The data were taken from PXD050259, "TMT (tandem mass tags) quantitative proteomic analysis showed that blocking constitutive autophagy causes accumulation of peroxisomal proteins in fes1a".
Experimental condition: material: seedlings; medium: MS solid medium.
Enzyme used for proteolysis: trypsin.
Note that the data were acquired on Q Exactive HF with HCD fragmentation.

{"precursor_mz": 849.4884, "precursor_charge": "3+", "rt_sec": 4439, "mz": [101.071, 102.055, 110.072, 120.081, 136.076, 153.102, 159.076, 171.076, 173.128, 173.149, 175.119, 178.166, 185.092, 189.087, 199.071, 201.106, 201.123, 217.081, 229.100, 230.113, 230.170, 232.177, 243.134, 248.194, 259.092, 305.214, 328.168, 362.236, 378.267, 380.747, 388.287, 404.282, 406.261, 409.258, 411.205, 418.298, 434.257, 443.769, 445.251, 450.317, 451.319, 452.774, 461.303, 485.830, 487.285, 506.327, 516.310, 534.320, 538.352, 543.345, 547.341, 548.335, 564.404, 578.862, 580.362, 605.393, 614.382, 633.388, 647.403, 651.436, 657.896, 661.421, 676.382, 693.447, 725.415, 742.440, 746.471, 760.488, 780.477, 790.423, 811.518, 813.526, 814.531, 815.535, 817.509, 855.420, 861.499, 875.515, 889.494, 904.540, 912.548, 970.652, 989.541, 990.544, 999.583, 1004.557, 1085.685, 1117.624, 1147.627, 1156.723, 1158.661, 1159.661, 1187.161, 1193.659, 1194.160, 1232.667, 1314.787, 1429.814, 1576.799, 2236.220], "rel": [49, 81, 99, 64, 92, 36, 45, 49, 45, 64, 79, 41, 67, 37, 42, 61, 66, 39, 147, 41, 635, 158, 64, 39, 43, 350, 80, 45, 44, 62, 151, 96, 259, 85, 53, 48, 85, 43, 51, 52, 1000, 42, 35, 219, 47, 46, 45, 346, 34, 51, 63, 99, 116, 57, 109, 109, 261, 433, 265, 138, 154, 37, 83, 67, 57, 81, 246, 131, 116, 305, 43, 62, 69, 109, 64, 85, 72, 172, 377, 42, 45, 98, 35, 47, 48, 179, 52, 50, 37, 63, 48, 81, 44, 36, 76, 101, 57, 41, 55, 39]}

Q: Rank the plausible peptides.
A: (tmtpro)-TQVLEELDSAADSK(tmtpro)K(tmtpro)
Estimated probability: 0.99

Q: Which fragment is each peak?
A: imm(Q) at 101.071, imm(E) at 102.055, int. SAA at 230.113, intact tag at 305.214, a1 at 378.267, b1 at 406.261, y1 at 451.319, y3(2+) at 485.830, a2 at 506.327, b2-H2O at 516.310, b2 at 534.320, y4(2+) at 543.345, y5(2+) at 578.862, a3 at 605.393, y6(2+) at 614.382, b3 at 633.388, y7(2+) at 657.896, b4 at 746.471, b5 at 875.515, y3 at 970.652, b6 at 1004.557, y4 at 1085.685, y5 at 1156.723, b8 at 1232.667, y7 at 1314.787, y8 at 1429.814, b12 at 1576.799